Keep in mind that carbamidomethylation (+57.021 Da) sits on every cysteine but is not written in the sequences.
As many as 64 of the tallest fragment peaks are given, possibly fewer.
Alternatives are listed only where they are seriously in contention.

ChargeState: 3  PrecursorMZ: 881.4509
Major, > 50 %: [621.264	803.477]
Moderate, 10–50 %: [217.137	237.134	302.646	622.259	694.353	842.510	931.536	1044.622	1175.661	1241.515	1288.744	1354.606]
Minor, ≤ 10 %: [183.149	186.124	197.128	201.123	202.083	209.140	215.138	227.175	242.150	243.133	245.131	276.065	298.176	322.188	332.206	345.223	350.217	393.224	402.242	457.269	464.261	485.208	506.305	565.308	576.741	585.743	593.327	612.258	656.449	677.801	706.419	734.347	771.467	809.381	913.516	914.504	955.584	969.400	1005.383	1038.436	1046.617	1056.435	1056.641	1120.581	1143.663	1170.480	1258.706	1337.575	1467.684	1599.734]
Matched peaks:
201.123 → internal SL
202.083 → internal SN
209.140 → a2+
217.137 → internal LM-CO
227.175 → internal LL
237.134 → b2+
242.150 → internal IQ
245.131 → internal LM
276.065 → internal DC
298.176 → internal PSL
322.188 → y2+
332.206 → b3-H2O+
350.217 → b3+
393.224 → y3+
402.242 → y7++
457.269 → y8-H2O++
464.261 → b4+
485.208 → b8++
506.305 → y4+
565.308 → b5+
576.741 → b10-H2O++
585.743 → b10++
612.258 → b11-H2O++
621.264 → b11++
677.801 → b12++
694.353 → b6+
706.419 → y6+
734.347 → b13++
803.477 → y7+
809.381 → b7+
913.516 → y8-H2O+
914.504 → y8-NH3+
931.536 → y8+
969.400 → b8+
1038.436 → b9-H2O+
1044.622 → y9+
1056.435 → b9+
1170.480 → b10+
1175.661 → y10+
1241.515 → b11+
1288.744 → y11+
1337.575 → b12-NH3+
1354.606 → b12+
1467.684 → b13+
Interpretation: HVLNTEDCSNALLMIQPSLIAFR (99%)
Precursor error: -1.8 ppm
Backbone bonds with an ion: 19 of 22
Protein: Protein transport protein SEC23 (EmuJ_000529300, A0A068Y4C2)
Position in protein: 610-632
Precursor neutral mass: 2641.331 Da
Order taken from the database: H1-V2, S18-L19, F22-R23

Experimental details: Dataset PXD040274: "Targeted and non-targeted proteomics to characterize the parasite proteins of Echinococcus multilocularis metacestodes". Taxonomy: Echinococcus multilocularis. The sample: material: metacestode vesicle tissue; method: nanoLC C18, Q Exactive, data-dependent label-free. The digesting enzyme was trypsin. The technique used to fragment the peptides was HCD.